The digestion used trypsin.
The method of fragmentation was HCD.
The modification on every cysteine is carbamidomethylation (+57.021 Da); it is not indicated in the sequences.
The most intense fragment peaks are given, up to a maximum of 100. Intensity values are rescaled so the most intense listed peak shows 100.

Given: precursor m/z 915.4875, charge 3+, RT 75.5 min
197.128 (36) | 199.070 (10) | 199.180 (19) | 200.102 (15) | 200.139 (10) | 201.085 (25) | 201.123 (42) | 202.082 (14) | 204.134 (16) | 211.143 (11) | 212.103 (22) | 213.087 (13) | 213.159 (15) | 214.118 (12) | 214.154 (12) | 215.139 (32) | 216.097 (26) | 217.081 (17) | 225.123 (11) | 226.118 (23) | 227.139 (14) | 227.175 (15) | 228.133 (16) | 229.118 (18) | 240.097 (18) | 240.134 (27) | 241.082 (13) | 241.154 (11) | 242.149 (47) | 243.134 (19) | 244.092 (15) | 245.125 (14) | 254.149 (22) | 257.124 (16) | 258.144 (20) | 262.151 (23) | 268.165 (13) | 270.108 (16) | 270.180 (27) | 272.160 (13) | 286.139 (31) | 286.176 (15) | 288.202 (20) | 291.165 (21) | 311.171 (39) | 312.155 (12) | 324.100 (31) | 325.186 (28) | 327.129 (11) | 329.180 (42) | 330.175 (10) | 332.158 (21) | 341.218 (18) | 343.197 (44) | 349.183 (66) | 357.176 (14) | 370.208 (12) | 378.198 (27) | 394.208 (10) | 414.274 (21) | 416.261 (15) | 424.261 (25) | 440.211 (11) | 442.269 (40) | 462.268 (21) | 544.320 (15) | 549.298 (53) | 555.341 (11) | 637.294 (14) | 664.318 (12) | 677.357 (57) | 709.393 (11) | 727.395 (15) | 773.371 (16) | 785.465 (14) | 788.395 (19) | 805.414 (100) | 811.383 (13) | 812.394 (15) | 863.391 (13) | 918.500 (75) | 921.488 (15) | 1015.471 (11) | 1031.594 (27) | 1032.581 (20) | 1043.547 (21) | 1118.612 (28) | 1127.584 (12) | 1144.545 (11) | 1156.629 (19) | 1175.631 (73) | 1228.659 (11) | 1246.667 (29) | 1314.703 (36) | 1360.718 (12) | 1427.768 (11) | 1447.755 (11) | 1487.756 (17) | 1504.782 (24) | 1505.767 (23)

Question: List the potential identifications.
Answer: TAIGVLGDLADTLGSNAGSLIQQSLSSR, 98%

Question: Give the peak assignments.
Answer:
ion	m/z
TL-H2O internal	197.13
DT-H2O internal	199.07
LI-CO internal	199.18
SL internal	201.12
SN internal	202.08
VL internal	213.16
IQ-CO internal	214.15
TL internal	215.14
QS internal	216.10
DT internal	217.08
LI internal	227.18
DL internal	229.12
LGS-H2O internal	240.13
IQ internal	242.15
y2-NH3	245.13
TLG-H2O internal	254.15
QQ internal	257.12
LGS internal	258.14
y2	262.15
b3-H2O	268.17
IGV internal	270.18
TLG internal	272.16
LGD internal	286.14
b3	286.18
QSL-H2O internal	311.17
b4-H2O	325.19
QSL internal	329.18
y6-H2O 2+	330.18
y3-NH3	332.16
AIGV internal	341.22
b4	343.20
y3	349.18
GDLA internal	357.18
IQQ internal	370.21
y7-H2O 2+	394.21
a5	414.27
b5-H2O	424.26
b5	442.27
y4	462.27
y5	549.30
b6	555.34
y6	677.36
b8-H2O	709.39
b8	727.40
y7-NH3	788.40
y7	805.41
y8	918.50
y9	1031.59
y10	1118.61
b12	1127.58
y11	1175.63
y12-H2O	1228.66
y12	1246.67
y13	1360.72
y14	1447.76
y15-NH3	1487.76
y15	1504.78
Apparently also in the isolation window: YCVQLSQIQAQISALEEQLQQIR, charge 3, m/z 916.15; its peaks: y2 288.20, b2 324.10, y3 416.26, y4 544.32, y6 785.47, y8 1043.55, y9 1156.63, y11 1314.70